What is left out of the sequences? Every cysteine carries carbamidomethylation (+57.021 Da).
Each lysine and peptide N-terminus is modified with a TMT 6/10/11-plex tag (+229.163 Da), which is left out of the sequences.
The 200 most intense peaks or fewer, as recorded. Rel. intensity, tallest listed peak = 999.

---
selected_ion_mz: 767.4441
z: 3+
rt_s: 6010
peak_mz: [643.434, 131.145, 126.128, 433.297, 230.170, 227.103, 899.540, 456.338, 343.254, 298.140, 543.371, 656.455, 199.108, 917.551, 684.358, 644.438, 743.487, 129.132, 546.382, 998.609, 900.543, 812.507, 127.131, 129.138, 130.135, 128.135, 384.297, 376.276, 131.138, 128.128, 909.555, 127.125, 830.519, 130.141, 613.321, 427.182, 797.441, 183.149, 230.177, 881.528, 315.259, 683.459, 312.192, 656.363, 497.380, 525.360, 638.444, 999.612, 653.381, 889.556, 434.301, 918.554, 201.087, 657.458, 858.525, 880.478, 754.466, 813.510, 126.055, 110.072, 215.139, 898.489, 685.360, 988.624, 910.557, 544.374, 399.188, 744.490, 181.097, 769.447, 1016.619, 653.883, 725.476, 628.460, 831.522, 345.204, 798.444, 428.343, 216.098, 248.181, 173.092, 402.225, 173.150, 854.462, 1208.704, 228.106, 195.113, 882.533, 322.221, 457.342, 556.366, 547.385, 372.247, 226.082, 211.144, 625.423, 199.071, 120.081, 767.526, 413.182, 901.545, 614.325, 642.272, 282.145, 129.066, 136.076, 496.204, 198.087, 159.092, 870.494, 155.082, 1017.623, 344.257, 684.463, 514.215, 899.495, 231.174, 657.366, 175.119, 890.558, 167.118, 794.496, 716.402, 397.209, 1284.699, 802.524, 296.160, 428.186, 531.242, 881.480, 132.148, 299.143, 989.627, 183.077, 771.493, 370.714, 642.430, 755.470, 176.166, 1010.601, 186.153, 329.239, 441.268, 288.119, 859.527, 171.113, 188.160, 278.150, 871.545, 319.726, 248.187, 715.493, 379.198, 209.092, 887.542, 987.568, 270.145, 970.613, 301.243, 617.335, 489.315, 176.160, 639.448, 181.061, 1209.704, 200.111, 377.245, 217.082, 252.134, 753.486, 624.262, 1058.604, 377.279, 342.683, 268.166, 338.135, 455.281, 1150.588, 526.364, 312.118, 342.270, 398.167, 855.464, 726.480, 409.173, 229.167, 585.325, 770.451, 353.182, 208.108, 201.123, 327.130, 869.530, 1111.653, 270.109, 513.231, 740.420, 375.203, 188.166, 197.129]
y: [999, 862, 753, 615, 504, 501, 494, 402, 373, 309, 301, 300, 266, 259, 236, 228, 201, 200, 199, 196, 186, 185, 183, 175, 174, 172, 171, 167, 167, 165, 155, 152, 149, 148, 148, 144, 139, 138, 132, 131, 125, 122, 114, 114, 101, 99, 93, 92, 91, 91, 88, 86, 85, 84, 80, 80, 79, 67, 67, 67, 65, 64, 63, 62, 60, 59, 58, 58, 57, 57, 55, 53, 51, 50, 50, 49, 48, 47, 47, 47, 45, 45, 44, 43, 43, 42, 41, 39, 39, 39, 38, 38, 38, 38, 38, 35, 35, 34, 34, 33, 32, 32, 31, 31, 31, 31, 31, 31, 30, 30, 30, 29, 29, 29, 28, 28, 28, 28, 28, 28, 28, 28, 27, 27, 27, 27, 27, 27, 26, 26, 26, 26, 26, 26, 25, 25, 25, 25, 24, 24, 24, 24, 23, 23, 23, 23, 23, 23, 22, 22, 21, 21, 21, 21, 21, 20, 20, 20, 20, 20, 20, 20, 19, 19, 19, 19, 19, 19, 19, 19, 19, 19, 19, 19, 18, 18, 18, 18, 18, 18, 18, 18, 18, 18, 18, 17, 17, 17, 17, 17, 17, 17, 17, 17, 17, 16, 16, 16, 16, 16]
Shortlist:
#1 IISLSSSVPEAESQPIGK (0.99)
Elemental formula: C96[13C]8H176N22[15N]2O33
Protein: Protein cordon-bleu (COBL, O75128)
Residues: 749-766
Organism: Homo sapiens
Order not shown by the fragments: P9-E10
Ions assigned: y1 at 376.276, y2 at 433.297, y3 at 546.382, y4 at 643.434, y4^2 at 322.221, y5 at 771.493, y6 at 858.525, y7 at 987.568, y8 at 1058.604, y10 at 1284.699, b1 at 343.254, b2 at 456.338, b3 at 543.371, b4 at 656.455, b5 at 743.487, b6 at 830.519, b7 at 917.551, b8 at 1016.619, y4-H2O at 625.423, y5-NH3 at 754.466, y9-H2O^2 at 585.325, b3-H2O at 525.360, b4-H2O at 638.444, b5-H2O at 725.476, b6-H2O at 812.507, b7-H2O at 899.540, b8-H2O at 998.609, a1 at 315.259, a2 at 428.343, a4 at 628.460, a5 at 715.493, a6 at 802.524, a7 at 889.556, a8 at 988.624, internal IG at 171.113, internal EA-CO at 173.092, internal EA-H2O at 183.077, internal PI-CO at 183.149, internal VP at 197.129, internal SQ-H2O at 198.087, internal ES-H2O at 199.071, internal PE-CO at 199.108, internal EA at 201.087, internal IS at 201.123, internal PE-H2O at 209.092, internal PI at 211.144, internal SQ at 216.098, internal ES at 217.082, internal PE at 227.103, internal PIG at 268.166, internal AES-H2O at 270.109, internal AES at 288.119, internal PEA at 298.140, internal VPEA at 397.209, internal PEAE at 427.182, internal PEAES at 514.215, internal PEAESQ at 642.272, intact tag at 230.170, reporter ion at 126.128, reporter ion at 127.125, reporter ion at 127.131, reporter ion at 128.128, reporter ion at 128.135, reporter ion at 129.132, reporter ion at 129.138, reporter ion at 130.135, reporter ion at 130.141, reporter ion at 131.138, reporter ion at 131.145, reporter ion M+1 at 132.148, internal PE-CO M+1 at 200.111, internal PE M+1 at 228.106, intact tag M+1 at 231.174, internal PEA M+1 at 299.143, b1 M+1 at 344.257, y1 M+1 at 377.279, internal PEAE M+1 at 428.186, y2 M+1 at 434.301, b2 M+1 at 457.342, b3-H2O M+1 at 526.364, b3 M+1 at 544.374, y3 M+1 at 547.385, b4-H2O M+1 at 639.448, y4 M+1 at 644.438, b4 M+1 at 657.458, b5-H2O M+1 at 726.480, b5 M+1 at 744.490, y5-NH3 M+1 at 755.470, b6-H2O M+1 at 813.510, b6 M+1 at 831.522, y6 M+1 at 859.527, a7 M+1 at 890.558, b7-H2O M+1 at 900.543, b7-H2O M+2 at 901.545, b7 M+1 at 918.554, a8 M+1 at 989.627, b8-H2O M+1 at 999.612, b8 M+1 at 1017.623

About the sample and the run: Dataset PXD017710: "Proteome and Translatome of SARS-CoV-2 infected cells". Organism: Homo sapiens. Conditions of this sample: run type: fraction series; material: cells; fraction: 5. Proteins were subjected to digestion with trypsin. The spectra come from Q Exactive HF, and fragmentation was by HCD.